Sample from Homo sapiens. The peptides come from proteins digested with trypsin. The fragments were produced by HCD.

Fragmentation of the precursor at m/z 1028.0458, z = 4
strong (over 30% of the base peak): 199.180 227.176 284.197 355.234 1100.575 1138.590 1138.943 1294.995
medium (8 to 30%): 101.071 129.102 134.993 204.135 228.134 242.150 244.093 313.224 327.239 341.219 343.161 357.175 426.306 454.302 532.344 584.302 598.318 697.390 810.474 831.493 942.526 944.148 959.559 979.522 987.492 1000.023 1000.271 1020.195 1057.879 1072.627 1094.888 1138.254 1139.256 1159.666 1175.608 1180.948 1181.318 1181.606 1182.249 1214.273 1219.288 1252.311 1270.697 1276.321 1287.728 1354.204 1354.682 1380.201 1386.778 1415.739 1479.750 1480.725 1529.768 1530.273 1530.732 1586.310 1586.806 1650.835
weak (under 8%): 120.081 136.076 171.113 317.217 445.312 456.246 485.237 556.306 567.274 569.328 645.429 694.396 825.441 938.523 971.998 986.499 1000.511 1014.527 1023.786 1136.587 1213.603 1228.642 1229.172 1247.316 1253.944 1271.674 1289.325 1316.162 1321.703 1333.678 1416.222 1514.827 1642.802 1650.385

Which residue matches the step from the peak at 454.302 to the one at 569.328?
The match is aspartate (D): gap 115.026, residue mass 115.027.

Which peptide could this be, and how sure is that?
IIGAVDQIQLTQAQLEERQAEMEGAVQSIQGELSKLGK
Assignment confidence: 0.99

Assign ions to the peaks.
a2 199.180; b3 284.197; b2 227.176; y36^3+ 1294.995; y30^3+ 1100.575; b4 355.234; y31^3+ isotope 1138.590; y8 831.493; y11 1159.666; y28^2+ isotope 1530.273; internal QI 242.150; y33^3+ 1219.288; y9 959.559; y12 1287.728; internal IGAV 341.219; internal VDQ 343.161; y29^2+ isotope 1586.806; b7 697.390; y34^3+ 1252.311; internal DQ 244.093; a4 327.239; y28^3+ 1020.195; internal VQ 228.134; y2 204.135; y1-18 129.102; b8 810.474; y29^3+ 1057.879; imm Q 101.071; internal DQI 357.175; y28^2+ 1529.768; y9-17 942.526; y31^3+ 1138.254; b5 454.302; a5 426.306; y13 1386.778; y32^3+ 1180.948; y12-17 1270.697; y29^2+ 1586.310; y5 532.344; y10 1072.627; internal DQIQ 485.237; y6 645.429; y4 445.312; y27^3+ 986.499; y15 1514.827; y3 317.217; b9 938.523; p-17^4+ 1023.786; b6 569.328; internal IG 171.113; internal VDQI 456.246; b37^3+ 1321.703

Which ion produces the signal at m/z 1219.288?
m/z 1219.288 is y33^3+: the last 33 residues (DQIQLTQAQLEERQAEMEGAVQSIQGELSKLGK), charge 3+.